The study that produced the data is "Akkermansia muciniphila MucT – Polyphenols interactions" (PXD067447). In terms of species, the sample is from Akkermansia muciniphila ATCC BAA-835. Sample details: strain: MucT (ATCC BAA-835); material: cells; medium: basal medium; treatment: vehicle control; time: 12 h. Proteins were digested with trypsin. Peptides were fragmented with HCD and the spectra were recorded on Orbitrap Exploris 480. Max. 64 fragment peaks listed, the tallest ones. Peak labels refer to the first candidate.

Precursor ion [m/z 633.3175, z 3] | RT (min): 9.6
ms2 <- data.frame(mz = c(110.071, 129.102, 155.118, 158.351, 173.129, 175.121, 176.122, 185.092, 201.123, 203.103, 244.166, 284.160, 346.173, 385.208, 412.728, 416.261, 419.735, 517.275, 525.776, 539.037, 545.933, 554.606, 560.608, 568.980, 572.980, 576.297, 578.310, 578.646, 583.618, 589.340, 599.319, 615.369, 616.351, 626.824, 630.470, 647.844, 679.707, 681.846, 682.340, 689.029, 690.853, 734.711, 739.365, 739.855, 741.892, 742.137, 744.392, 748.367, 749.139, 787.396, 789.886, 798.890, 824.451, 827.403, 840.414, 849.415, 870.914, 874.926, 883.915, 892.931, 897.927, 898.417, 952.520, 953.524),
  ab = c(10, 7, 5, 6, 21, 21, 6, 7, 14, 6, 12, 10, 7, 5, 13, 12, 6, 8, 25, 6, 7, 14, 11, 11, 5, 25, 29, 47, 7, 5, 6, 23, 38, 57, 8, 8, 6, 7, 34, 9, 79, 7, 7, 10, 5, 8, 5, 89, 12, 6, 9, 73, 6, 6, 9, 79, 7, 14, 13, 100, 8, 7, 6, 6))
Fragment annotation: [(175.121, "y1"), (416.261, "y3"), (824.451, "y6"), (412.728, "y6++"), (525.776, "y8++"), (576.297, "y9++"), (626.824, "y10++"), (690.853, "y11++"), (748.367, "y12++"), (798.890, "y13++"), (849.415, "y14++"), (892.931, "y15++"), (201.123, "b2"), (681.846, "y11-H2O++"), (682.340, "y11-NH3++"), (739.365, "y12-H2O++"), (739.855, "y12-NH3++"), (789.886, "y13-H2O++"), (840.414, "y14-H2O++"), (284.160, "b3-H2O"), (385.208, "b4-H2O"), (173.129, "a2"), (185.092, "TT-H2O internal"), (203.103, "TT internal"), (110.071, "immonium H"), (176.122, "y1 13C")]
Interpretation: LSTTDQTTPEHRDQIR
Est. probability: 99%
Could also be: none found
PTMs: none | Chemical formula: C77H128N26O30 | Monoisotopic mass: 1896.9290 Da | Error: +0.9 ppm | Bond coverage: 11 of 15 | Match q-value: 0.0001 | Source protein: ATP:guanido phosphotransferase (Amuc_0058, B2ULB5) | Residues: 325-340 | Stretches of unproven order: P9-E10, H11-D13, Q14-I15